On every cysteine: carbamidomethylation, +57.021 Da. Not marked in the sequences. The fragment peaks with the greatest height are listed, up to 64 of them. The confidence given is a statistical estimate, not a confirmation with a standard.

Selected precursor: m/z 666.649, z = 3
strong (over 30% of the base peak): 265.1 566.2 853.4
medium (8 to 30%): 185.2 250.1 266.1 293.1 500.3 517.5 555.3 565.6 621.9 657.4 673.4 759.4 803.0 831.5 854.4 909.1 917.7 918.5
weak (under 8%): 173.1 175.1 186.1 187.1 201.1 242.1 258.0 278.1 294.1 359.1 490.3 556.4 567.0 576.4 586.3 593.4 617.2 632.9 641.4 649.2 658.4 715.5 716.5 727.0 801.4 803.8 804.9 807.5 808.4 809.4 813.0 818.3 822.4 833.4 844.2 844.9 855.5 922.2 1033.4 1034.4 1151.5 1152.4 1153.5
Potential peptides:
  YETSSTSAGDR[+10.0083]YDSLLGR[+10.0083] 99%
Elemental formula: C70[13C]12H128N16[15N]8O33 | Bond coverage: 11 of 17 | Protein's organism: Homo sapiens | Observed mass: 1996.925 Da
Peak annotations:
185.2	y1
242.1	y2
265.1	a2
278.1	y5²⁺
293.1	b2
500.3	b10²⁺ or y8²⁺
555.3	y5
556.4	y5 iso1
586.3	y10²⁺
621.9	y11²⁺
759.4	y14²⁺
803.0	y15²⁺
809.4	b8-H2O
822.4	b15²⁺
833.4	y7
853.4	y16²⁺
909.1	y17-H2O²⁺
917.7	y17²⁺

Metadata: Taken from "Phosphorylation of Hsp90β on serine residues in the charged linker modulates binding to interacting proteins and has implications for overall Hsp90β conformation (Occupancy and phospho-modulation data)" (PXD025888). The sample derives from Homo sapiens. Measured on Orbitrap Fusion. The fragment scans are low resolution (about ±0.5 m/z).